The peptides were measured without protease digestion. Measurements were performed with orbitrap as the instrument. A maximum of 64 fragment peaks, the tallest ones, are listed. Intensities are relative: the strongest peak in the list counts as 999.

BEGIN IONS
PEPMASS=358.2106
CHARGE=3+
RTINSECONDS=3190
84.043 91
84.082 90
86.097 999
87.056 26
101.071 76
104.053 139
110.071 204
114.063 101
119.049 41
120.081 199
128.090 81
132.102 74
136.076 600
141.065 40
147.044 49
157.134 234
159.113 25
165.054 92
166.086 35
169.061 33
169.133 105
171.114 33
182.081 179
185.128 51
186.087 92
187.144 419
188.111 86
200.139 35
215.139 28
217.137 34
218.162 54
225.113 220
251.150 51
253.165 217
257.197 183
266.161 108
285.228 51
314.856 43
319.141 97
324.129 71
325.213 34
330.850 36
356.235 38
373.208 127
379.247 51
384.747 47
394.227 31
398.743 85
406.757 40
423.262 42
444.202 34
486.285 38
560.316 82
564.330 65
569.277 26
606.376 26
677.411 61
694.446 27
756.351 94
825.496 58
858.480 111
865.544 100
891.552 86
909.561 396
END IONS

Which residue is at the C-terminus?
Y, tyrosine.

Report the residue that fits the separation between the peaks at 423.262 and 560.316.
Delta = 137.054; match: histidine (H) (residue mass 137.059).

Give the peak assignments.
K-NH3 immonium 84.08 | L/I immonium 86.10 | N immonium 87.06 | H immonium 110.07 | Y immonium 136.08 | y(1) 182.08 | a(2) 187.14 | b(2) 215.14 | int IHK 379.25 | y(6)(2+) 394.23 | y(3) 423.26 | y(8)(2+) 486.29 | y(4) 560.32 | y(7) 858.48 | b(8) 891.55

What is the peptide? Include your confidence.
TLANIHKIY
Match probability: 99%

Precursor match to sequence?
Theoretical m/z = 358.2098, thus error = +2.1 ppm.

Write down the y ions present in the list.
y1, y3, y4, y6, y7 and y8.